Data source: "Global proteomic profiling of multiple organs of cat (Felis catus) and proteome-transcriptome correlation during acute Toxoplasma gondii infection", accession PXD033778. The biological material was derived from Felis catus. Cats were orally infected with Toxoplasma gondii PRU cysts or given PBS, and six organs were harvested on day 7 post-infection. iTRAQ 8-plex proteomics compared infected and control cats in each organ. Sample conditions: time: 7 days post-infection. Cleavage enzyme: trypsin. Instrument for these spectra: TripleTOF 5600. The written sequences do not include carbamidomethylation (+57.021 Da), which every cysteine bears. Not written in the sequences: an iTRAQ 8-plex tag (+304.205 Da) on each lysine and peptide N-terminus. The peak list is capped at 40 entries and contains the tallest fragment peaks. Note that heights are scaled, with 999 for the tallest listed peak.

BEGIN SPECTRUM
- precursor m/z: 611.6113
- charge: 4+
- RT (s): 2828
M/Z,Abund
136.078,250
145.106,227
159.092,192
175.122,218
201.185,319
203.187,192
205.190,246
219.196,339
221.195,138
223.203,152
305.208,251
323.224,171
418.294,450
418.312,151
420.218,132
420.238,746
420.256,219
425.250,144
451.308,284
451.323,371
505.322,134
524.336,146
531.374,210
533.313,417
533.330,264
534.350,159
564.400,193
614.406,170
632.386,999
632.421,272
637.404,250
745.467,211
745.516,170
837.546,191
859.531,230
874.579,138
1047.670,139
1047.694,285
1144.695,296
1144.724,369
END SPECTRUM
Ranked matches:
#1 DIVINANPASPPLSLLVLHR	0.99
Modifications: only the fixed ones; Theoretical neutral mass: 2442.4265 Da; Intensity explained: 37%; Cleavages seen: 11 of 19; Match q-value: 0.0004; Organism: Felis catus; Observed mass: 2442.416 Da
Matched peaks: y1 175.122, b1 420.238, a2 505.322, y4 524.336, b2 533.330, b3 632.386, y5 637.404, b4 745.467, y7 837.546, b5 859.531, y9 1047.670, y10 1144.724